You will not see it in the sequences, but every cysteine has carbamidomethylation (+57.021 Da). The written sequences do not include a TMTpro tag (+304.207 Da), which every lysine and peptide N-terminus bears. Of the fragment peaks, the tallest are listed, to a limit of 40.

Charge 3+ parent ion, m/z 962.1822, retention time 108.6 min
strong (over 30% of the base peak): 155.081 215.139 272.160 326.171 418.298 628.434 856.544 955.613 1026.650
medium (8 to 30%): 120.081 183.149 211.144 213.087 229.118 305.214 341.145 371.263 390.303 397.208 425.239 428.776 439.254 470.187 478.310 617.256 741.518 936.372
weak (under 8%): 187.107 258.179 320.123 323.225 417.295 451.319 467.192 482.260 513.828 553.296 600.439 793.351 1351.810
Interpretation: LPIIDVAPLDVGAPDQEFGFDVGPV (strong, 90%)
Formula: C128[13C]7H207N27[15N]2O40 | Precursor mass error: +0.6 ppm | Intensity explained: 90% | Bond coverage: 9 of 24 | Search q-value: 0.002 | Species: Homo sapiens | Specificity: one end was not made by the enzyme | Order not shown by the fragments: P2-I3, P8-D10, V11-V22, P24-V25
Matched peaks: 856.544 b5 | 418.298 b1 | 215.139 y2 | 1026.650 b7 | 628.434 b3 | 326.171 int. PLD | 955.613 b6 | 272.160 y3 | 155.081 int. GP | 741.518 b4 | 341.145 int. PDQ | 120.081 immonium F | 470.187 int. PDQE | 229.118 int. ID | 183.149 int. PI-CO | 439.254 int. PIID | 390.303 a1 | 211.144 int. PI | 617.256 int. PDQEF | 305.214 intact tag | 397.208 int. APLD | 213.087 int. PD | 425.239 int. PLDV | 600.439 a3 | 482.260 int. PLDVG | 553.296 int. PLDVGA | 467.192 int. FGFD | 1351.810 b10 | 320.123 int. GFD

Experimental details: The biological source of the sample is Homo sapiens. Protein digestion was performed with trypsin. MS2 spectra: HCD, acquired on Orbitrap Exploris 480.